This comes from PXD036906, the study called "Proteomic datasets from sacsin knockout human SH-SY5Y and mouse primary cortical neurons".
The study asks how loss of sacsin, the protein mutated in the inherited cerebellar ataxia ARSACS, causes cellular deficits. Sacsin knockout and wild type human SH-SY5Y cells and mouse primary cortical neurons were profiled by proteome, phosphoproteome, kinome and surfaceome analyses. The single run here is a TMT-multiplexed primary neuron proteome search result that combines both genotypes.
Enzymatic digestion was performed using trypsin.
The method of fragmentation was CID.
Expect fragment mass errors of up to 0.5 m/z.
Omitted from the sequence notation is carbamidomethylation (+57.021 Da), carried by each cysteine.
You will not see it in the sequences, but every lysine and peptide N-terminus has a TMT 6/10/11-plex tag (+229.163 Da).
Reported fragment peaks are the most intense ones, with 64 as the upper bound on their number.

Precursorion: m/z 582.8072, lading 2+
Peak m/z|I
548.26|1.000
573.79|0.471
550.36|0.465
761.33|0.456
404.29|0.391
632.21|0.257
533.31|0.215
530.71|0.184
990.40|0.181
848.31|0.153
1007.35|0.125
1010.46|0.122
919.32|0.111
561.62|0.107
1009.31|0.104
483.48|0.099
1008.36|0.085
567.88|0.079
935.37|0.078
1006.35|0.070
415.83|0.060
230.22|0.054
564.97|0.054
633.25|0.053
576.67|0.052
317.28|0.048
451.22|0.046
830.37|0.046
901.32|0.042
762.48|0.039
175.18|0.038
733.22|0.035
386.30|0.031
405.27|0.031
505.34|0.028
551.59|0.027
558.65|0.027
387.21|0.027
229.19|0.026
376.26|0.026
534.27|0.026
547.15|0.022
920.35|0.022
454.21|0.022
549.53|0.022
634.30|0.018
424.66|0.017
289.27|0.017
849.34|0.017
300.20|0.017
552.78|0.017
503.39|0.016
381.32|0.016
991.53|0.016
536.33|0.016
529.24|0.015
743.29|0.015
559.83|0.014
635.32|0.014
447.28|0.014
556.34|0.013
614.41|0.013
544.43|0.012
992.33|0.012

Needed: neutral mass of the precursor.
The m/z less the proton mass (1.00728), all multiplied by 2, is 1163.600 Da.

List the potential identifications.
#1 SSEVESAAR	0.99

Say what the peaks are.
- y1, 175.18
- y2-NH3, 229.19
- a2, 376.26
- y4 or b2, 404.29
- a3, 505.34
- b3 or y5, 533.31
- precursor-H2O++, 573.79
- y6 or b4, 632.21
- y7, 761.33
- y7 isotope, 762.48
- y8 or b6, 848.31
- b7-H2O, 901.32
- b7, 919.32
- b7 isotope, 920.35
- b8, 990.40
- b8 isotope, 991.53

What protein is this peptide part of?
Probable RNA polymerase II nuclear localization protein SLC7A6OS (Slc7a6os, Q7TPE5), residues 32 to 40.

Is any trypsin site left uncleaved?
None.